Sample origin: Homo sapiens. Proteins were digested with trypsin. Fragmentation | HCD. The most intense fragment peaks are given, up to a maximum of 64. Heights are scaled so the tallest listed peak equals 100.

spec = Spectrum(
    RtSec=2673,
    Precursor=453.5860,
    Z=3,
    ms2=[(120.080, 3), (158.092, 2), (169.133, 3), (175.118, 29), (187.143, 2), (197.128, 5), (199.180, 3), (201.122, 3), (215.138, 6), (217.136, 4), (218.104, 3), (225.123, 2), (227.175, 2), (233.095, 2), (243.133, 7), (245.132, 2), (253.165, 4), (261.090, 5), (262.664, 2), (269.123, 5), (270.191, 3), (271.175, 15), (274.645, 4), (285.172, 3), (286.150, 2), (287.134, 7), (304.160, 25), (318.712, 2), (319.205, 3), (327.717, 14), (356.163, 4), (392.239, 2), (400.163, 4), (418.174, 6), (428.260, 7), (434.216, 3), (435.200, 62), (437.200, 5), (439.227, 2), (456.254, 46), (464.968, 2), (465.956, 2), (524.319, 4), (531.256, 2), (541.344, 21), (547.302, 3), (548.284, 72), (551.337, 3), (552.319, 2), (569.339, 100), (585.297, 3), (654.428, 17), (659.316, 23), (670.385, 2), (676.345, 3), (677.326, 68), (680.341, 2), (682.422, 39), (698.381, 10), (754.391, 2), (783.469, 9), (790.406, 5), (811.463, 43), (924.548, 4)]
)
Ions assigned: 175.118 [y1+ +R], 304.160 [y2+ +Q[Deamidated]], 435.200 [y3+ +M], 218.104 [y3++], 548.284 [y4+ +L], 274.645 [y4++], 677.326 [y5+ +E], 790.406 [y6+ +L], 270.191 [b2+ +LR], 456.254 [b4+ +GE], 569.339 [b5+ +L], 285.172 [b5++], 682.422 [b6+ +L], 811.463 [b7+ +E], 924.548 [b8+ +L], 158.092 [y1-NH3+], 286.150 [y2-H2O+], 287.134 [y2-NH3+], 418.174 [y3-NH3+], 531.256 [y4-NH3+], 659.316 [y5-H2O+], 253.165 [b2-NH3+], 439.227 [b4-NH3+], 428.260 [a4+], 541.344 [a5+], 654.428 [a6+], 783.469 [a7+], 199.180 [LL-CO internal], 215.138 [EL-CO internal], 217.136 [LM-CO internal], 225.123 [EL-H2O internal], 227.175 [LL internal], 233.095 [MQ[Deamidated]-CO internal], 243.133 [EL internal], 245.132 [LM internal], 261.090 [MQ[Deamidated] internal]
Candidates, best first:
* LRGELLELMQ[Deamidated]R (confidence 99%)
Elemental formula: C58H103N17O18S | Precursor mass error: -1.9 ppm | Matched intensity: 85% | Backbone bonds with an ion: 8 of 10 | Source protein: ATP-dependent RNA helicase homolog DQX1 (DQX1, Q8TE96) | Protein positions: 562-572 | Taxon: Homo sapiens | Order taken from the database: L1-R2, G3-E4